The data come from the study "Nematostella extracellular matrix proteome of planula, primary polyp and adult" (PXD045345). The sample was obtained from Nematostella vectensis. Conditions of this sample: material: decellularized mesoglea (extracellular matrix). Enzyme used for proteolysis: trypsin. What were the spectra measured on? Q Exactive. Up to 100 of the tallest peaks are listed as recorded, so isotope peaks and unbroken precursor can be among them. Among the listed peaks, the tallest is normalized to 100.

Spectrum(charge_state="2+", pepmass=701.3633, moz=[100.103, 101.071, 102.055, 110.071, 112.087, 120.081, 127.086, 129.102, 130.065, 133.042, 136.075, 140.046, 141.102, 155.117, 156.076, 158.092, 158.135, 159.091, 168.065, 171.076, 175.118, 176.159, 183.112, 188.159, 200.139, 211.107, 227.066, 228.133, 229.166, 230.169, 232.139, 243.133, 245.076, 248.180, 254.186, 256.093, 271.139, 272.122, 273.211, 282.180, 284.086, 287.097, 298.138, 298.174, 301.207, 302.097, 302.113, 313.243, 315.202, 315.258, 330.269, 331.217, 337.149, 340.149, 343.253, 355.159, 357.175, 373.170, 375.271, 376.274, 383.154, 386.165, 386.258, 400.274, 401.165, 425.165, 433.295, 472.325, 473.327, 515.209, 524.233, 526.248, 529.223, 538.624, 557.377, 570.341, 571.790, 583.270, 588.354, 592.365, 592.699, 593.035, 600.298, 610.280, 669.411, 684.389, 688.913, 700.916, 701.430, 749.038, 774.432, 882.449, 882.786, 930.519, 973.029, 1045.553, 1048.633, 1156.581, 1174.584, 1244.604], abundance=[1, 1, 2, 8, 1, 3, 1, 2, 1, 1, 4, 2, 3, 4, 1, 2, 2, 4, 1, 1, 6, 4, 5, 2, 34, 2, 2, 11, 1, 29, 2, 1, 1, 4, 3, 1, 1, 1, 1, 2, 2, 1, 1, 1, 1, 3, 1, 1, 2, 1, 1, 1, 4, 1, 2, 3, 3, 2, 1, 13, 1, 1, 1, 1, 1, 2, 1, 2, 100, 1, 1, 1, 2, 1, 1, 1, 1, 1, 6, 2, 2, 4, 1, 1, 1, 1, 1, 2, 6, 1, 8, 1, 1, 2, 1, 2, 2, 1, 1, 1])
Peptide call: NIEDGVWDPK[TMT6plex]
Conf.: firm
Modified residues: a TMT 6/10/11-plex tag on K10; Backbone bonds with an ion: 8 of 9; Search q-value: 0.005; Species: Nematostella vectensis; Measured neutral mass: 1400.712 Da; Residues whose order the peaks leave open: N1-I2
What each peak is: 102.055: immonium E | 159.091: immonium W | 200.139: a2 | 211.107: b2-17 | 227.066: internal-ED-18 | 228.133: b2 | 230.169: whole tag | 243.133: internal-IE | 245.076: internal-ED | 272.122: internal-DGV | 284.086: internal-EDG-18 | 302.097: internal-EDG | 302.113: internal-WD | 340.149: b3-17 | 357.175: b3 | 376.274: y1 | 401.165: internal-EDGV | 473.327: y2 | 529.223: b5 | 570.341: y3-18 | 588.354: y3 | 610.280: b6-18 | 774.432: y4 | 930.519: y6 | 1045.553: y7 | 1156.581: y8-18 | 1174.584: y8